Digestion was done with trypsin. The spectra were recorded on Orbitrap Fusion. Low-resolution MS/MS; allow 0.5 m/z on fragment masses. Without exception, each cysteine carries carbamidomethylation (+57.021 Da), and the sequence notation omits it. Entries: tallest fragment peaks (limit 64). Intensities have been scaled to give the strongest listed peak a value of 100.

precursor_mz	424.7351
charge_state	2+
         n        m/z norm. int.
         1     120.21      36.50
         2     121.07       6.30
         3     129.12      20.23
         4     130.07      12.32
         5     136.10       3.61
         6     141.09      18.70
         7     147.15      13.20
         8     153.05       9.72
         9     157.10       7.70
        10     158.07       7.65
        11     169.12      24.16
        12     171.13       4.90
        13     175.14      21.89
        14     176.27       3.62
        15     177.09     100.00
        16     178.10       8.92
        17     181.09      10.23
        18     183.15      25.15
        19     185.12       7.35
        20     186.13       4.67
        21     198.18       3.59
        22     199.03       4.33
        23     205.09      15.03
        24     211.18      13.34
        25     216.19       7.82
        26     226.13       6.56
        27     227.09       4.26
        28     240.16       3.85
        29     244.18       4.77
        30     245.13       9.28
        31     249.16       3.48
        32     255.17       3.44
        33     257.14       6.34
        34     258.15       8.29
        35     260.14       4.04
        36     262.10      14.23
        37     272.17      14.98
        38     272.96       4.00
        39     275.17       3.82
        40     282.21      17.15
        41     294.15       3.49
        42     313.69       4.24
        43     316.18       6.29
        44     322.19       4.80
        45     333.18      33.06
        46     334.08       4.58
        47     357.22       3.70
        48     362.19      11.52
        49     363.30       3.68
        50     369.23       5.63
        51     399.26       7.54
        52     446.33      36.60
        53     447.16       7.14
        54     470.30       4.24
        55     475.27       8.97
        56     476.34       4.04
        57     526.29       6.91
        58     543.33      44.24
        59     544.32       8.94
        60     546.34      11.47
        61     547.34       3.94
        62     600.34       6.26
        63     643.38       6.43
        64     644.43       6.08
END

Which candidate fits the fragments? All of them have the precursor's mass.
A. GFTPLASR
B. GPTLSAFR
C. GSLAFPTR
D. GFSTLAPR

Select A (GFTPLASR). The matched b and y ions number 9 for A, 4 for B, 3 for C and 5 for D.

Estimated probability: 99%
Assignments: immonium F (120.21); y1-18 (157.10); y1 (175.14); a2 (177.09); b2 (205.09); y2-18 (244.18); y2-17 (245.13); y2 (262.10); y5^2 (272.17); y3-17 (316.18); y3 (333.18); y4 (446.33); y4 isotope (447.16); y5-17 (526.29); y5 (543.33); y5 isotope (544.32)